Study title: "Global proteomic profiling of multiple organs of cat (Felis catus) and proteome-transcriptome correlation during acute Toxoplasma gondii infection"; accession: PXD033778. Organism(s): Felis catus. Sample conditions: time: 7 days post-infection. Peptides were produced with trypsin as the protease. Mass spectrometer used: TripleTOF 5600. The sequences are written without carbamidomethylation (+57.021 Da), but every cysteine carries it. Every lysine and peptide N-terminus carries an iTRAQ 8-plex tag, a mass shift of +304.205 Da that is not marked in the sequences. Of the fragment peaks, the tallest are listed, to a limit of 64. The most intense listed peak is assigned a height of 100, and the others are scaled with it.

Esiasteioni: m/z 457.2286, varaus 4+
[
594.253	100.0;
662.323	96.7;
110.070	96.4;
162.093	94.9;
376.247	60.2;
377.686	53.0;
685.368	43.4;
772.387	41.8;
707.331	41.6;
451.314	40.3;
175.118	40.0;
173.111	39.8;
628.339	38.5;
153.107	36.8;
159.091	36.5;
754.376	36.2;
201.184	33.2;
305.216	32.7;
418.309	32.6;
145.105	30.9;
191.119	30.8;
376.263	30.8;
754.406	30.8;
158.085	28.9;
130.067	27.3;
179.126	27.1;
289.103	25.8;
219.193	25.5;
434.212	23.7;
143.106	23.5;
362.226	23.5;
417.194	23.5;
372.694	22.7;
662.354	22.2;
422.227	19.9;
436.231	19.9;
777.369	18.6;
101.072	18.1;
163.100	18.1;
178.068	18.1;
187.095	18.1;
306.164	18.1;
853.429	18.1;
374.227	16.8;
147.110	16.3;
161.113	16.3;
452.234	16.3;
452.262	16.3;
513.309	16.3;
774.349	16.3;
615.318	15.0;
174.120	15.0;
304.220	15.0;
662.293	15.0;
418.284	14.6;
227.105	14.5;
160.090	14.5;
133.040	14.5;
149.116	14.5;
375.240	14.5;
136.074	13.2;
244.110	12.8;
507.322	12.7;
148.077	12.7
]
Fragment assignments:
ion	m/z
imm Q	101.07
imm H	110.07
y1	175.12
y2	306.16
b1	376.25
b5-H2O 2+	377.69
y3-NH3	417.19
y3	434.21
b6 2+	436.23
b2	513.31
y4	594.25
b3	628.34
b4	685.37
y5	707.33
b5-H2O	754.38
b5	772.39
First choice: AHDGSVFTLCQMR
Probability: 0.99
Other contenders: none close
Calculated mass: 1824.8918 Da
Precursor error: -3.5 ppm
Share of listed intensity explained: 36%
Cleavages seen: 11 of 12
Species: Felis catus
Precursor neutral mass: 1824.885 Da